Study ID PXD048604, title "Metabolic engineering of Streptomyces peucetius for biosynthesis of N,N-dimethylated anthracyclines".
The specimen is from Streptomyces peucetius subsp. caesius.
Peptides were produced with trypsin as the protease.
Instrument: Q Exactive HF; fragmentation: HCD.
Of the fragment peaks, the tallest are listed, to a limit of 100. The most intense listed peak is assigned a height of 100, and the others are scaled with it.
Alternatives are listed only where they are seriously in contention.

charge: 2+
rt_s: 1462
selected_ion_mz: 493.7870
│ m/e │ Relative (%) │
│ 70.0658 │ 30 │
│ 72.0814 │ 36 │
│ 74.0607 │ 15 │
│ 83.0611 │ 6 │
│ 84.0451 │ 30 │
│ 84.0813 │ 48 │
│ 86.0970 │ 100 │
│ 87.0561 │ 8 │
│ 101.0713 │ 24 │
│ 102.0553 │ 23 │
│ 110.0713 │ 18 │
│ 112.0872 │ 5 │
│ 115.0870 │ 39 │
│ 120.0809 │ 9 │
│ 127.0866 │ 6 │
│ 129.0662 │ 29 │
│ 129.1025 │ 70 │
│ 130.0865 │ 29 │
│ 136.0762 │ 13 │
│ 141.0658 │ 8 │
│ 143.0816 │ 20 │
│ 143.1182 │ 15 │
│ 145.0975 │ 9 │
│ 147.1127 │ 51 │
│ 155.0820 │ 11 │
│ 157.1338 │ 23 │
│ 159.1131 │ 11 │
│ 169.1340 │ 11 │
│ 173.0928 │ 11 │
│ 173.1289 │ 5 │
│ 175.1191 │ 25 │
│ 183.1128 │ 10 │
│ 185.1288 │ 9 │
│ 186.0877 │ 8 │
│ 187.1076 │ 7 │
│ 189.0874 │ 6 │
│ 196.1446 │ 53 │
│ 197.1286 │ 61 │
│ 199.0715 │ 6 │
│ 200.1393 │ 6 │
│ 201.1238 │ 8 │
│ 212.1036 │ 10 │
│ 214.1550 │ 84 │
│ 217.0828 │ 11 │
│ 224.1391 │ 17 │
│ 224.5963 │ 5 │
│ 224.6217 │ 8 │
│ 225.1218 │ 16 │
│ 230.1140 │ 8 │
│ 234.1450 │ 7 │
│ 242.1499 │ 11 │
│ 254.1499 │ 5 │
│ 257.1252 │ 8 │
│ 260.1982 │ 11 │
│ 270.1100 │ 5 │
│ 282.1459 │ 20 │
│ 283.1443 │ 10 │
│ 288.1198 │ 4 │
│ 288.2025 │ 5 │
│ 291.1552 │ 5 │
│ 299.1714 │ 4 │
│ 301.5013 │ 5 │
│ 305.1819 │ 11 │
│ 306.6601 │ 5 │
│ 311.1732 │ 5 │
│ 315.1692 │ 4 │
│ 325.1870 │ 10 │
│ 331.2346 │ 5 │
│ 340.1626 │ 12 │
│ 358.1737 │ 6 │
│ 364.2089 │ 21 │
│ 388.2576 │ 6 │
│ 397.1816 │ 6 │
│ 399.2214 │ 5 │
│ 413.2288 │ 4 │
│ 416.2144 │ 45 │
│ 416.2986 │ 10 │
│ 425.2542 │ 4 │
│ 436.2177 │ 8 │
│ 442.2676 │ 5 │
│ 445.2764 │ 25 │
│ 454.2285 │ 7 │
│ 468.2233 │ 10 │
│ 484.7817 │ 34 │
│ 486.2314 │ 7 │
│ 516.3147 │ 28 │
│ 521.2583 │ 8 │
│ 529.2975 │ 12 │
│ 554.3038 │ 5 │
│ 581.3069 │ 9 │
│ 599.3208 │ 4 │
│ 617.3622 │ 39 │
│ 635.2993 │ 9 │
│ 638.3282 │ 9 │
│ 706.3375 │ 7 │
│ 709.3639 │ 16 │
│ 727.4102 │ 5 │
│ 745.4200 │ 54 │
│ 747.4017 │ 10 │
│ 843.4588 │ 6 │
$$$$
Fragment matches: 147.1127 -> y1 +K; 260.1982 -> y2 +I; 331.2346 -> y3 +A; 388.2576 -> y4 +G; 445.2764 -> y5 +G; 516.3147 -> y6 +A; 617.3622 -> y7 +T; 745.4200 -> y9 +GA; 242.1499 -> b2 +QI; 299.1714 -> b3 +G; 599.3208 -> b7; 129.1025 -> y1-H2O; 130.0865 -> y1-NH3; 727.4102 -> y9-H2O; 364.2089 -> y9-H2O^2+; 224.1391 -> b2-H2O; 225.1218 -> b2-NH3; 282.1459 -> b3-NH3; 454.2285 -> b5-NH3; 581.3069 -> b7-H2O; 638.3282 -> b8-H2O; 709.3639 -> b9-H2O; 101.0713 -> a1; 214.1550 -> a2; 484.7817 -> precursor-H2O^2+; 186.0877 -> int(AGG); 212.1036 -> int(GAT-H2O); 230.1140 -> int(GAT); 74.0607 -> imm. T; 84.0451 -> imm. Q-NH3; 84.0813 -> imm. K-NH3; 86.0970 -> imm. L/I
Leading candidate: QIGATAGGAIK (prob. 0.99)
Modifications: none
Molecular formula: C42H75N13O14
Share of listed intensity explained: 50%
Backbone bonds with an ion: 9 of 10
Protein's organism: Streptomyces peucetius
Precursor neutral mass: 985.559 Da
Likely co-fragmented peptide: AAGGTVLPGDK/2 at m/z 493.27, with 143.0816 -> b2; 257.1252 -> b4; 358.1737 -> b5; 416.2144 -> y4; 529.2975 -> y5; 843.4588 -> y9